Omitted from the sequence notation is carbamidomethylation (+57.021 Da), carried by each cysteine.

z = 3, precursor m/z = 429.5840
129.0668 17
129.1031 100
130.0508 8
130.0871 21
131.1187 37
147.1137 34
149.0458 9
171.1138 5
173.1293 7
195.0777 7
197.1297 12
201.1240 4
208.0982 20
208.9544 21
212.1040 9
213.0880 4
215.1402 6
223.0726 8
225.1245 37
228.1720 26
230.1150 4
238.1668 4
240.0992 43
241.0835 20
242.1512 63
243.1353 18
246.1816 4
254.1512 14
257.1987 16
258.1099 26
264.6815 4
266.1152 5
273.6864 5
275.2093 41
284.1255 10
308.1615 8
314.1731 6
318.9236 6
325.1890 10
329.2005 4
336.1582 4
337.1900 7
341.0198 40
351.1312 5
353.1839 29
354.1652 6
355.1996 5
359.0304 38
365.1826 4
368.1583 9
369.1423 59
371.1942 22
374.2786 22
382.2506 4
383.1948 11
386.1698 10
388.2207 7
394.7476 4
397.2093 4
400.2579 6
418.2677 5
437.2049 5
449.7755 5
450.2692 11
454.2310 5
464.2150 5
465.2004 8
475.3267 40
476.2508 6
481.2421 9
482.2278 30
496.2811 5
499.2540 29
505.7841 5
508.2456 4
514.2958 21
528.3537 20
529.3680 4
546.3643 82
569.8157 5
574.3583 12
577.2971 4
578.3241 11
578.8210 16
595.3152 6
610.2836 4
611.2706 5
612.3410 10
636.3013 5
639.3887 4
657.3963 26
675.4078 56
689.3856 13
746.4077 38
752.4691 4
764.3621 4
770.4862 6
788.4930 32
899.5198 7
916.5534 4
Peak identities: 147.1137 y1; 275.2093 y2; 374.2786 y3; 475.3267 y4; 238.1668 y4 2+; 546.3643 y5; 273.6864 y5 2+; 675.4078 y6; 788.4930 y7; 394.7476 y7 2+; 916.5534 y8; 242.1512 b2; 371.1942 b3; 499.2540 b4; 612.3410 b5; 129.1031 y1-H2O; 130.0871 y1-NH3; 257.1987 y2-H2O; 528.3537 y5-H2O; 264.6815 y5-H2O 2+; 657.3963 y6-H2O; 329.2005 y6-H2O 2+; 770.4862 y7-H2O; 899.5198 y8-NH3; 449.7755 y8-H2O 2+; 450.2692 y8-NH3 2+; 514.2958 y9-H2O 2+; 578.3241 y10-H2O 2+; 578.8210 y10-NH3 2+; 225.1245 b2-NH3; 353.1839 b3-H2O; 354.1652 b3-NH3; 481.2421 b4-H2O; 482.2278 b4-NH3; 595.3152 b5-NH3; 173.1293 internal TV-CO; 201.1240 internal TV; 215.1402 internal LE-CO; 228.1720 internal VK; 230.1150 internal QE-CO; 240.0992 internal QE-H2O; 243.1353 internal LE; 258.1099 internal QE; 314.1731 internal LEA; 368.1583 internal QEQ-H2O; 386.1698 internal QEQ; 400.2579 internal ATVK
Interpretation: LQEQLEATVKK
Assignment confidence: 0.99
Modified residues: none; Source protein: Spindle assembly abnormal protein 6 homolog (SASS6, Q6UVJ0); Protein positions: 446-456; Protein's organism: Homo sapiens; Observed mass: 1285.730 Da; Residues whose order the peaks leave open: L1-Q2

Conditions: The sample derives from Homo sapiens. Proteins were cut into peptides with trypsin. Note that fragmentation was by HCD.